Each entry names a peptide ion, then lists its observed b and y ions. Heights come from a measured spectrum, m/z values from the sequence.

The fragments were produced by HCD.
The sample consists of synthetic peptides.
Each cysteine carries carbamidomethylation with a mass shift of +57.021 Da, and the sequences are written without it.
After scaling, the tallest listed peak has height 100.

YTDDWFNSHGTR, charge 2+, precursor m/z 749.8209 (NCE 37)
175.1190 ... 22 [y1]
265.1183 ... 24 [b2]
276.1666 ... 7 [y2]
333.1881 ... 37 [y3]
336.1646 ... 2 [y6++]
380.1452 ... 6 [b3]
409.6988 ... 5 [y7++]
470.2470 ... 28 [y4]
495.1722 ... 14 [b4]
502.7385 ... 3 [y8++]
557.2791 ... 39 [y5]
560.2520 ... 3 [y9++]
671.3220 ... 71 [y6]
681.2515 ... 3 [b5]
818.3904 ... 100 [y7]
1004.4697 ... 56 [y8]
1119.4966 ... 25 [y9]
1234.5236 ... 31 [y10]
1335.5713 ... 11 [y11]

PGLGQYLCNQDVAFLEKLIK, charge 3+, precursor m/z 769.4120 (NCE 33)
147.1128 ... 58 [y1]
155.0815 ... 31 [b2]
187.1441 ... 8 [y3++]
260.1969 ... 42 [y2]
268.1656 ... 27 [b3]
325.1870 ... 12 [b4]
373.2809 ... 15 [y3]
445.7891 ... 12 [y7++]
453.2456 ... 48 [b5]
481.3077 ... 9 [y8++]
501.3759 ... 10 [y4]
616.3090 ... 74 [b6]
630.4185 ... 37 [y5]
729.3930 ... 76 [b7]
743.5026 ... 29 [y6]
889.4236 ... 36 [b8]
890.5710 ... 55 [y7]
961.6081 ... 100 [y8]
1024.0195 ... 11 [b18++]
1060.6765 ... 28 [y9]
1175.7035 ... 22 [y10]
1246.5521 ... 36 [b11]

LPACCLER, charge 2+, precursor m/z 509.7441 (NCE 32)
175.1190 ... 6 [y1]
211.1441 ... 5 [b2]
282.1812 ... 1 [b3]
304.1616 ... 2 [y2]
369.1571 ... 3 [y5++]
404.6757 ... 1 [y6++]
417.2456 ... 2 [y3]
442.2119 ... 1 [b4]
453.2020 ... 100 [y7++]
577.2762 ... 8 [y4]
602.2425 ... 1 [b5]
715.3266 ... 1 [b6]
737.3069 ... 21 [y5]
808.3440 ... 36 [y6]
844.3692 ... 1 [b7]
905.3968 ... 16 [y7]

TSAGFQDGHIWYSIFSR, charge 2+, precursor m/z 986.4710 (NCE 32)
175.1190 ... 10 [y1]
189.0870 ... 4 [b2]
262.1510 ... 8 [y2]
317.1456 ... 8 [b4]
409.2194 ... 19 [y3]
464.2140 ... 4 [b5]
522.3035 ... 10 [y4]
592.2725 ... 1 [b6]
604.8142 ... 1 [y9++]
609.3355 ... 32 [y5]
633.3250 ... 2 [y10++]
690.8384 ... 3 [y11++]
707.2995 ... 3 [b7]
754.8677 ... 4 [y12++]
764.3210 ... 3 [b8]
772.3988 ... 36 [y6]
828.4019 ... 7 [y13++]
856.9126 ... 14 [y14++]
892.4312 ... 15 [y15++]
901.3799 ... 27 [b9]
935.9472 ... 8 [y16++]
958.4781 ... 100 [y7]
1014.4639 ... 17 [b10]
1071.5621 ... 49 [y8]
1200.5432 ... 6 [b11]
1208.6211 ... 19 [y9]
1265.6426 ... 41 [y10]
1363.6066 ... 6 [b12]
1380.6696 ... 35 [y11]
1450.6385 ... 1 [b13]
1508.7281 ... 21 [y12]
1655.7965 ... 4 [y13]

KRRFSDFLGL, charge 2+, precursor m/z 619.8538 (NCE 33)
132.1019 ... 9 [y1]
189.1234 ... 8 [y2]
302.2074 ... 3 [y3]
395.7196 ... 100 [b6++]
469.2538 ... 8 [b7++]
525.7958 ... 9 [b8++]
554.3065 ... 13 [b9++]
555.8063 ... 5 [y9++]
790.4318 ... 3 [b6]
954.5043 ... 5 [y8]